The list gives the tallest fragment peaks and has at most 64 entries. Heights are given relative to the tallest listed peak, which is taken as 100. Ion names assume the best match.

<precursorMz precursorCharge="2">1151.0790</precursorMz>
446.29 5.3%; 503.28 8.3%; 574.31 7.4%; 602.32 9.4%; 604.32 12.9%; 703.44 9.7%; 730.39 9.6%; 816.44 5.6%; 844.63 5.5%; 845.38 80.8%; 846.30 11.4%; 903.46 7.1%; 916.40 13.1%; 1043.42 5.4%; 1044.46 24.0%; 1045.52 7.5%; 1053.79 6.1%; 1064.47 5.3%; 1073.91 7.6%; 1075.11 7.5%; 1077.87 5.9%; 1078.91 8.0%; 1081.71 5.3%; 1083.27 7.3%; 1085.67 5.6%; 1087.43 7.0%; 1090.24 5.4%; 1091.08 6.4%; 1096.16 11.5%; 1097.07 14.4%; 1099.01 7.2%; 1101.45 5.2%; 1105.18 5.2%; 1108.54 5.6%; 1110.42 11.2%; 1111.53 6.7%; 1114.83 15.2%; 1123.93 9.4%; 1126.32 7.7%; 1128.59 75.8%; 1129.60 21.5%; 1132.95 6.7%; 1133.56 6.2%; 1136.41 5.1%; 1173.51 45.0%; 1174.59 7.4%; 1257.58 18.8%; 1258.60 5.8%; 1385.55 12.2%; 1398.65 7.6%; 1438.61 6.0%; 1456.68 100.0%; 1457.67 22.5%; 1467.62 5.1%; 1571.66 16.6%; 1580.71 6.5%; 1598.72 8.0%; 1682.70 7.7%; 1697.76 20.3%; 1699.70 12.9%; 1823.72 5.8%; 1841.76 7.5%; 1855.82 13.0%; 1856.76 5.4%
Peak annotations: 446.29 [b2], 503.28 [b3], 574.31 [a4], 602.32 [b4], 604.32 [y6], 703.44 [y7], 730.39 [b5], 816.44 [y8], 845.38 [b6], 846.30 [b6 isotope], 903.46 [y9], 916.40 [b7], 1044.46 [b8], 1045.52 [b8 isotope], 1128.59 [y11], 1129.60 [y11 isotope], 1173.51 [b9], 1174.59 [b9 isotope], 1257.58 [y12], 1258.60 [y12 isotope], 1385.55 [y13], 1398.65 [b11], 1438.61 [y14-H2O], 1456.68 [y14], 1457.67 [y14 isotope], 1467.62 [b12-H2O], 1571.66 [y15], 1580.71 [b13-H2O], 1598.72 [b13], 1682.70 [y16-NH3], 1697.76 [b14], 1699.70 [y16], 1823.72 [b16-H2O], 1841.76 [b16], 1855.82 [y18], 1856.76 [y18 isotope]
Candidate: [TMT6plex]-SEGVQDAQEPQSLVGSPSTR, firm, 99%
Monoisotopic mass: 2300.1447 Da; Intensity explained: 76%; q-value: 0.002; Organism: Mus musculus; Residues whose order the peaks leave open: S1-E2, P10-Q11, G15-S16, P17-R20

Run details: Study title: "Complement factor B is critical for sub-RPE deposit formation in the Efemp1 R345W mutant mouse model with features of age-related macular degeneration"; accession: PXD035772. The sample is from Mus musculus. Protease used: trypsin. Acquisition details: instrument Orbitrap Fusion Lumos, fragmentation CID. Fragment tolerance: 0.5 m/z.